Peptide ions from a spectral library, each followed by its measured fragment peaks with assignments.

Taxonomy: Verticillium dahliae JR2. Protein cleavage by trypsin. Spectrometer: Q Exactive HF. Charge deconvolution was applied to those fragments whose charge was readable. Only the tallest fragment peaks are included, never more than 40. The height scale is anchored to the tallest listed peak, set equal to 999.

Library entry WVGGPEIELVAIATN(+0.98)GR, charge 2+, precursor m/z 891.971
130.065	62	?
159.092	227	W immonium
175.119	109	y1
186.127	141	?
187.087	106	?
213.139	97	?
214.120	254	internal VGG
227.102	186	internal PE
232.141	999	y2
241.134	286	?
258.161	806	a2
284.124	123	internal GPE
286.154	169	b2
340.187	124	internal PEI
341.145	175	internal GGPE
347.169	234	y3
448.214	135	y4
454.229	115	?
469.230	128	internal PEIE
476.262	119	?
519.253	487	y5
632.338	222	y6
644.352	188	?
696.365	143	?
703.374	771	y7
791.418	238	?
795.418	97	?
802.443	506	y8
906.439	71	?
915.521	537	y9
1011.535	107	?
1044.574	966	y10
1157.653	422	y11
1213.630	378	?
1270.644	332	?
1341.680	102	?
1383.744	436	y13
1440.750	183	y14
1497.797	738	y15
1499.771	123	?
Posterior probability: 99%

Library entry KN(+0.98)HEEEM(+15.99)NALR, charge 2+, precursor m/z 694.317
99.245	51	?
110.072	277	H immonium
129.102	113	?
150.765	46	?
156.077	65	?
175.119	255	y1
198.090	48	?
217.108	53	?
225.098	213	?
226.119	101	b2-H2O
237.739	50	?
244.129	97	b2
267.112	68	?
381.184	192	b3
540.761	381	?
541.251	64	?
554.773	46	?
598.273	76	y10-CH4SO^2
620.320	58	y5
621.266	62	b5-H2O
630.270	232	y10^2
653.314	442	?
685.307	350	precursor-H2O^2
749.352	56	y6
814.405	97	y7-CH4SO
878.403	261	y7
943.439	334	?
1007.450	415	y8
1080.513	175	y9-CH4SO
1144.493	102	?
1144.507	999	y9
1195.521	262	b10-H2O
1259.537	70	y10
1323.634	738	?
1350.936	56	?
1357.441	55	?
1357.761	66	?
Posterior probability: 99%

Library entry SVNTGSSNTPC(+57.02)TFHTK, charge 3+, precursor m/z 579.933
129.103	99	y1-H2O
143.081	53	?
147.112	51	y1
159.077	23	internal TG
159.113	999	a2
171.076	63	?
175.119	55	?
186.124	27	?
187.108	189	b2
188.102	86	internal NT-CO
195.076	56	?
198.088	24	internal NT-H2O
216.098	158	internal NT
248.161	98	y2
273.119	22	internal NTG
301.148	27	b3
367.208	29	y3-H2O
370.692	22	?
385.221	105	y3
429.173	22	?
447.183	28	?
532.287	66	y4
570.773	24	?
571.367	94	?
572.357	133	?
633.333	90	y5
643.265	53	internal PC(+57.02)TFH
740.365	25	?
744.321	26	?
758.833	24	?
793.364	69	y6
872.399	86	y7-H2O
890.419	893	y7
892.416	57	?
991.454	85	y8
1105.498	75	y9
1157.556	343	?
1192.535	41	y10
1279.556	33	y11
1336.580	53	y12
Posterior probability: 99%

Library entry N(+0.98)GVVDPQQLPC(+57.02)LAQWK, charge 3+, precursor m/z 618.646
129.103	73	y1-H2O
133.087	50	?
159.091	60	W immonium
173.055	50	b2
173.129	669	?
183.149	159	?
201.124	313	?
210.026	47	?
211.145	231	?
219.150	179	?
226.119	181	?
244.166	177	?
258.091	61	?
272.122	133	b3
333.195	69	y2
348.194	49	?
354.177	215	internal PQQ
442.214	54	internal PC(+57.02)LA
444.224	45	y3-NH3
451.733	160	y7^2
469.207	77	internal DPQQ
486.220	160	b5
532.293	88	y4
555.253	49	?
570.272	71	internal PC(+57.02)LAQ
645.376	79	y5
711.330	83	b7
712.344	56	?
744.399	85	?
789.484	379	?
805.391	91	y6
839.389	146	b8
841.194	48	?
888.556	63	?
902.456	999	y7
913.515	423	?
1015.532	63	y8
1035.621	398	?
1182.594	50	?
1339.528	44	?
Posterior probability: 98%